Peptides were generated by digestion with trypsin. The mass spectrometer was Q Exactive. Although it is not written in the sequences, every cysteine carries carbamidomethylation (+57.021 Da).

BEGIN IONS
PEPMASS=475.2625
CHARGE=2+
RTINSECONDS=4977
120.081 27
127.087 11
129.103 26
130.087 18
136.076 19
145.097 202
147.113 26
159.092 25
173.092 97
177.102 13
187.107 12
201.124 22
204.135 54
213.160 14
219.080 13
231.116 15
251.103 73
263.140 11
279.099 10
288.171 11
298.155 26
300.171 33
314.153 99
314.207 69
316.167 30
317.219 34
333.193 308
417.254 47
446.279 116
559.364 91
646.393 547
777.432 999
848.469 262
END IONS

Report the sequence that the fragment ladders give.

For the precursor at m/z 475.2625 in charge state 2+, the neutral mass is 948.510 Da.

For the y series, read from the C-terminus and start from water plus a proton (19.018):
y1 147.113: +128.095 = K
y2 333.193: +186.080 = W
y3 446.279: +113.086 = L/I
y4 559.364: +113.085 = L/I
y5 646.393: +87.029 = S
y6 777.432: +131.039 = M
y7 848.469: +71.037 = A
The gap from the last y ion to the whole peptide (MH+) is 101.05, which corresponds to T

The match is TAMSLLWK (calculated mass 948.510 Da). The mass differences alone cannot distinguish L from I.

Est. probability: 99%
Annotation:
129.103	y1-H2O
130.087	y1-NH3
145.097	a2
147.113	y1
159.092	imm. W
173.092	b2
201.124	internal-SL
219.080	internal-MS
300.171	internal-LW
314.207	internal-SLL
316.167	y2-NH3
333.193	y2
446.279	y3
559.364	y4
646.393	y5
777.432	y6
848.469	y7